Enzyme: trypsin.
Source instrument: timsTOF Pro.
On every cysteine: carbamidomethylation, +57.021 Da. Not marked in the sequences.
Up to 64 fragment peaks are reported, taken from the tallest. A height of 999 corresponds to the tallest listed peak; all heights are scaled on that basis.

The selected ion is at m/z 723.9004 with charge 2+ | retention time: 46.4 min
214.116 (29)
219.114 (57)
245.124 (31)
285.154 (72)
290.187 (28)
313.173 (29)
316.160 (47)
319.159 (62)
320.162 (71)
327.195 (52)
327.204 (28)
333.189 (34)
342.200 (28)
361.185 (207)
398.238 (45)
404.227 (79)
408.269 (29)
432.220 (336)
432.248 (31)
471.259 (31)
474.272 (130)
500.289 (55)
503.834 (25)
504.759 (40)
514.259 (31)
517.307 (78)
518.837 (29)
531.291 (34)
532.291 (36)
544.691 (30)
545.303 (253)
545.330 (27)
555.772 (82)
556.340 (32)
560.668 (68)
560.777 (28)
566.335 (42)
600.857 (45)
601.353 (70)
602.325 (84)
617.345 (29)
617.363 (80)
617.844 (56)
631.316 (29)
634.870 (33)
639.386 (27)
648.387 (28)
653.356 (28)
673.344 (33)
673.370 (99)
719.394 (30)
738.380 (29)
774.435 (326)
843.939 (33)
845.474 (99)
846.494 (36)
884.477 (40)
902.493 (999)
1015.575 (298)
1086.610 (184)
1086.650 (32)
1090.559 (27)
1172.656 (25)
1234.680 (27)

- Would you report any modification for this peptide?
  The answer is no.

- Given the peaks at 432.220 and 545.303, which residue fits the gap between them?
  The residue mass of leucine or isoleucine (L/I) is 113.084, which matches the gap of 113.083.

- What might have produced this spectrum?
  AAAFALGAGTALLGDK
Probability: 99%
Other candidates: none

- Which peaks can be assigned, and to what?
  214.116: b3, 219.114: int AF, 319.159: y3, 333.189: a4, 361.185: b4, 404.227: a5, 432.220: b5, 432.248: y4, 545.303: b6, 545.330: y5, 602.325: b7, 617.345: y13++, 673.370: b8, 774.435: y8, 845.474: y9, 884.477: b11-H2O, 902.493: y10, 1015.575: b12, 1086.610: y12

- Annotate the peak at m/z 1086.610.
  m/z 1086.610 is due to y12, that is, the last 12 residues (ALGAGTALLGDK), charge 1+.

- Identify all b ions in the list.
  b3, b4, b5, b6, b7, b8 and b12.

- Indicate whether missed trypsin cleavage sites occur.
  No, none.

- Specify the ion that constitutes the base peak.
  The ion y10 gives the peak at m/z 902.493; it corresponds to the last 10 residues (GAGTALLGDK), charge 1+.